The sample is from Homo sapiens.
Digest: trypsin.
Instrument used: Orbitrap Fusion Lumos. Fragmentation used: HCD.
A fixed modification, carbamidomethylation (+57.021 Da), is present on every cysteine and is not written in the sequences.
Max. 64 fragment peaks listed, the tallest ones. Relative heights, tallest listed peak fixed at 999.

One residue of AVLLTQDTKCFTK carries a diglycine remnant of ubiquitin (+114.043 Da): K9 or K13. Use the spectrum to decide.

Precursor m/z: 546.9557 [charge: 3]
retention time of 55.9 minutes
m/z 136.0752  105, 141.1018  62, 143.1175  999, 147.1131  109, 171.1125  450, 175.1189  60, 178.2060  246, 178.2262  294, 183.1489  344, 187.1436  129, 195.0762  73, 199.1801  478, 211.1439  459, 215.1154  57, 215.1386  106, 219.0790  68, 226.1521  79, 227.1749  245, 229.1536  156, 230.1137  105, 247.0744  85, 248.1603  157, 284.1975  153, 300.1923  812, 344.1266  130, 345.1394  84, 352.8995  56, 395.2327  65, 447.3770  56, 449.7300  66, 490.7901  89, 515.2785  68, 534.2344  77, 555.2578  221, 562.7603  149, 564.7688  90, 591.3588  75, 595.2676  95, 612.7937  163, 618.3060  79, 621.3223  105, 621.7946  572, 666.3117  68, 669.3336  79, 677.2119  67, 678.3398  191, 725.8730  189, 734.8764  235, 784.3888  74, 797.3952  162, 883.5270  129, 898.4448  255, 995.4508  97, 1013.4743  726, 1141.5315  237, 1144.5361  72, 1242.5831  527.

Supporting ion data: y1 at 147.1131, y2 at 248.1603 and y4 at 555.2578. Fit: K9, not K13. The modification sits at K9, so the peptide is AVLLTQDTK[+114.0429]CFTK.

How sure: firm, 99%
Labelled peaks:
a2 143.1175
y1 147.1131
b2 171.1125
internal LT-CO 187.1436
internal LL-CO 199.1801
internal LT 215.1386
internal LL 227.1749
internal TQ 230.1137
y2 248.1603
b3 284.1975
internal TQD 345.1394
y3 395.2327
y6++ 449.7300
y4 555.2578
y8-NH3++ 562.7603
y9-H2O++ 612.7937
y9++ 621.7946
y10-H2O++ 669.3336
y10++ 678.3398
y11-H2O++ 725.8730
y11++ 734.8764
y5 797.3952
y6 898.4448
y7-H2O 995.4508
y7 1013.4743
y8 1141.5315
y9 1242.5831